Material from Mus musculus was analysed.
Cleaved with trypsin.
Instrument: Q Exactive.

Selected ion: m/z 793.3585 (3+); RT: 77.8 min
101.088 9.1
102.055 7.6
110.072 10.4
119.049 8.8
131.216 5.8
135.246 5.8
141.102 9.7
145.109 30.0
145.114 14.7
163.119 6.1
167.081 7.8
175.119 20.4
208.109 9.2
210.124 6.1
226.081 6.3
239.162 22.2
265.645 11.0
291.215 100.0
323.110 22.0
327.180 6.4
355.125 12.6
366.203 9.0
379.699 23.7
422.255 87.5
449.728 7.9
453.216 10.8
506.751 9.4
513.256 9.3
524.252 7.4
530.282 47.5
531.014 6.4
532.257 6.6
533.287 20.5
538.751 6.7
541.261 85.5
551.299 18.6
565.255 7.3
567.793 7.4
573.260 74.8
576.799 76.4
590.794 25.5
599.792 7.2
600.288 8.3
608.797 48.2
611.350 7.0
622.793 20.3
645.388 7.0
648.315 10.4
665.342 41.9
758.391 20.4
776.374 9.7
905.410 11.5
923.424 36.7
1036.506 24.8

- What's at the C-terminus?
  K, lysine.

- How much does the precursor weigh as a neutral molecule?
  2377.054 Da. Working: subtract the proton mass 1.00728 from the m/z, then multiply by 3.

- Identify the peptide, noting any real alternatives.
  [+144.1021]-NRDVEM[+15.9949]GNS[+79.9663]VIEENEMK[+144.1021]
Chance of being right: 99%
Not ruled out: none in contention

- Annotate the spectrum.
  102.055 = immonium E; 145.109 = tag ion; 265.645 = b3²⁺; 291.215 = y1; 379.699 = b5²⁺; 422.255 = y2; 453.216 = b6²⁺; 513.256 = b3-NH3; 530.282 = b3; 533.287 = y3-H2O; 538.751 = b8²⁺; 551.299 = y3; 573.260 = b9-H3PO4²⁺; 622.793 = b10-H3PO4²⁺; 648.315 = y4-NH3; 665.342 = y4; 758.391 = b5; 776.374 = y5-H2O; 923.424 = y6; 1036.506 = y7

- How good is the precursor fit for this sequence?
  The calculated value is m/z 793.3584, and the resulting error is +0.1 ppm.

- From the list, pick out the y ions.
  y1, y2, y3, y4, y6 and y7.